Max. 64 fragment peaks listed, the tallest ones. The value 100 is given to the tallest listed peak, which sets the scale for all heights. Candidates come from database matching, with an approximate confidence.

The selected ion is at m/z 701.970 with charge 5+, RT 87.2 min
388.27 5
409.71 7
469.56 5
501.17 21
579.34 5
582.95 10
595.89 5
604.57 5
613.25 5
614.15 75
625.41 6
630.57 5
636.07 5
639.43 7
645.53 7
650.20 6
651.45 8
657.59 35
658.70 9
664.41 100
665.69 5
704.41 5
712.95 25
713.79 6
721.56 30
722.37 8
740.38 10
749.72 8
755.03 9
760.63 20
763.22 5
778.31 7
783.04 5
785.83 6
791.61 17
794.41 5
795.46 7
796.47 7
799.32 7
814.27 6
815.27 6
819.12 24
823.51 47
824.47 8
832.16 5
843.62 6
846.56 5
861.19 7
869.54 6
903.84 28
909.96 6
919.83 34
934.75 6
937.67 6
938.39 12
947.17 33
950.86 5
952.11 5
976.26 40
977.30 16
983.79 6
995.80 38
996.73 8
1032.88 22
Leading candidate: SQ(+0.98)QLTVSAAQKPRPSSGNLLQSPEPSYGPARPR (0.10) / SQQ(+0.98)LTVSAAQKPRPSSGNLLQSPEPSYGPARPR (0.10) / SQQLTVSAAQKPRPSSGN(+0.98)LLQSPEPSYGPARPR (0.10) / SQQLTVSAAQKPRPSSGNLLQSPEPSYGPARPR isolated at M+1 (0.05)
Fragment annotation (first sequence):
ion	m/z
y12²⁺	657.59
y13²⁺	721.56
y17²⁺ or b18²⁺	919.83
b19²⁺	976.26
b20²⁺	1032.88

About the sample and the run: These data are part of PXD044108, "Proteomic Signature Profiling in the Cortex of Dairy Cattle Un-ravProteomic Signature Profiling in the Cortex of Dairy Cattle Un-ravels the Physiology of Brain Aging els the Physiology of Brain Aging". Source species: Bos taurus. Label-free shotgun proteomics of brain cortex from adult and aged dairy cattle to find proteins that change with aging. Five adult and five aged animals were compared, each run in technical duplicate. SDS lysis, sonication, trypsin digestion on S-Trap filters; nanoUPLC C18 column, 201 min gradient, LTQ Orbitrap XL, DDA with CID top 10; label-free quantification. Conditions of this sample: material: brain cortex; health: healthy; treatment: aged (16-24 years). Enzyme: trypsin. MS/MS fragmentation: CID. Expect fragment mass errors of up to 0.5 m/z.